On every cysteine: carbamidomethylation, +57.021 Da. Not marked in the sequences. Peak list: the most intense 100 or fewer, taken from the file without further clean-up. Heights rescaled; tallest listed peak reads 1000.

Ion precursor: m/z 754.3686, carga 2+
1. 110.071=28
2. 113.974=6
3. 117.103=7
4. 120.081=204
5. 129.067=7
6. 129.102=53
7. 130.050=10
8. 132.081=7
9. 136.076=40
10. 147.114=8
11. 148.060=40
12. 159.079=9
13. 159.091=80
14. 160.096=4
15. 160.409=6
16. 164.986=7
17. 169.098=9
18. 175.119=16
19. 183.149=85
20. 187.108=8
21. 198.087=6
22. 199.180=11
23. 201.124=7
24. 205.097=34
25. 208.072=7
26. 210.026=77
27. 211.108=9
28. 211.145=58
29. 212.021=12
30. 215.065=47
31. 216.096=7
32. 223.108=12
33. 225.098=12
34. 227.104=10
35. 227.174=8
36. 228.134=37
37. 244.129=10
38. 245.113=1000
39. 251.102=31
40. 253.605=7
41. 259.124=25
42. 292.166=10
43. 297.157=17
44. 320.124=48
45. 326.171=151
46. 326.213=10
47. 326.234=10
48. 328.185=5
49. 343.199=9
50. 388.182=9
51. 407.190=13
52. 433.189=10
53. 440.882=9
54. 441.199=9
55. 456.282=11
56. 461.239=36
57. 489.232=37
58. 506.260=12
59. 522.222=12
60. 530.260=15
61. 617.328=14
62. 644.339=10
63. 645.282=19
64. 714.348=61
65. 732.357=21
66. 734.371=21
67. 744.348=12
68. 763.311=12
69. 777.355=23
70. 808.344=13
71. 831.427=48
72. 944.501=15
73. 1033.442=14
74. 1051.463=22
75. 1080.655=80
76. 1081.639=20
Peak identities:
y1	148.06
y2	245.11
b2	205.10
b3	320.12
b5	530.26
b6	645.28
b7	808.34
b9	1051.46
y1-H2O	130.05
y2-H2O	227.10
int PL-CO	183.15
int PL	211.15
int KD	244.13
int YK	292.17
int DPL	326.17
int DVI	328.19
int KDV	343.20
int DYK	407.19
int DPLD	441.20
int KDVI	456.28
int PLDY	489.23
int YKDV	506.26
int DYKD	522.22
int PLDYK	617.33
int PLDYKD	732.36
imm(F)	120.08
imm(Y)	136.08
Peptide call: FGDPLDYKDVIPE 0.99
Modified residues: none
Precursor mass error: -1.0 ppm
Bond coverage: 8 of 12
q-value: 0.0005
Neutral mass: 1506.723 Da
Cleavage: one end was not made by the enzyme
Residues the ladder does not order: F1-G2, P4-L5, K8-D9, V10-I11

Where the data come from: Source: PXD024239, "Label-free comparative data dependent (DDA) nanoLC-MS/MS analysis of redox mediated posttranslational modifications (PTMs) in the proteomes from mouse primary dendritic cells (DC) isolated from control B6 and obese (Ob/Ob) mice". Sample organism: Mus musculus. Cleavage enzyme: trypsin. MS used: Q Exactive HF.